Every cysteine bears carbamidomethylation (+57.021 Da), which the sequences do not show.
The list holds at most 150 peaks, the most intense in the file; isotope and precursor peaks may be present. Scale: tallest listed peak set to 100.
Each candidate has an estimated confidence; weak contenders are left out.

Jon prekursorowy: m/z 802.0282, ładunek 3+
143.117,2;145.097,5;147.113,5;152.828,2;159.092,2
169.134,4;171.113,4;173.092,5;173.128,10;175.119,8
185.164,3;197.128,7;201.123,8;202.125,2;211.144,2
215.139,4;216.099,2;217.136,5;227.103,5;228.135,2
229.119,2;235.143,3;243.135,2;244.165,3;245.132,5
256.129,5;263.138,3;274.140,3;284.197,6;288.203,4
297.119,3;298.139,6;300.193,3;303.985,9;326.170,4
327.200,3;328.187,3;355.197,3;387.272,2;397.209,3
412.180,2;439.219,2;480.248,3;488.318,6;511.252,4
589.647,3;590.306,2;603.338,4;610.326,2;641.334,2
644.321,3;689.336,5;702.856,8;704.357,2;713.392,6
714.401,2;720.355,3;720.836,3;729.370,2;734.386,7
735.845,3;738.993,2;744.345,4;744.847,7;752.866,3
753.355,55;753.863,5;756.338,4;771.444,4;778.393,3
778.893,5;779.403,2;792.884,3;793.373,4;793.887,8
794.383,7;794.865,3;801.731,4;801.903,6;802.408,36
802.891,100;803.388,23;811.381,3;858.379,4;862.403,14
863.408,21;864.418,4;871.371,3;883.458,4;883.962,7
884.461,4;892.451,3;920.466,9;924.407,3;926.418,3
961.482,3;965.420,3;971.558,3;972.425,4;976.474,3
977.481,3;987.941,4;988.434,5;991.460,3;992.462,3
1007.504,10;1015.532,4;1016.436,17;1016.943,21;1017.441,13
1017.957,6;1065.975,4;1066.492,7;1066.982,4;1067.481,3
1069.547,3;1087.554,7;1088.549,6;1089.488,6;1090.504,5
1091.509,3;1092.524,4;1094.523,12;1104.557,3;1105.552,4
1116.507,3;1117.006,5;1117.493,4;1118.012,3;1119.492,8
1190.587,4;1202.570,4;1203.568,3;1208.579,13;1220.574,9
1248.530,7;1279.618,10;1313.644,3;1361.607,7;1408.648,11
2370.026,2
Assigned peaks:
175.119	y1
811.381	y7
926.418	y8
1089.488	y9
1202.570	y10
720.836	y12(2+)
858.379	y15(2+)
987.941	y18(2+)
1016.436	y19(2+)
1065.975	y20(2+)
1116.507	y21(2+)
173.092	b2
274.140	b3
689.336	b8
793.373	y7-H2O
256.129	b3-H2O
355.197	b4-H2O
145.097	a2
1016.943	y19(2+) isotope
1017.441	y19(2+) 2nd isotope
1117.006	y21(2+) isotope
1203.568	y10 isotope
Likeliest peptide: TATVGGAMMGSTHIYDMSTVMSR
Estimated confidence: 99%
Close rivals: nothing close
Chemical formula: C98H162N28O34S4 | Precursor mass error: -2.6 ppm | Share of listed intensity explained: 15% | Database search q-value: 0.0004 | Species: Bos taurus

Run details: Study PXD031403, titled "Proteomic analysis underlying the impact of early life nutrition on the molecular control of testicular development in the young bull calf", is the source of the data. Sample origin: Bos taurus. Sample details: material: testes parenchyma. Proteolysis was carried out with trypsin. Recorded with HCD fragmentation (instrument: Q Exactive).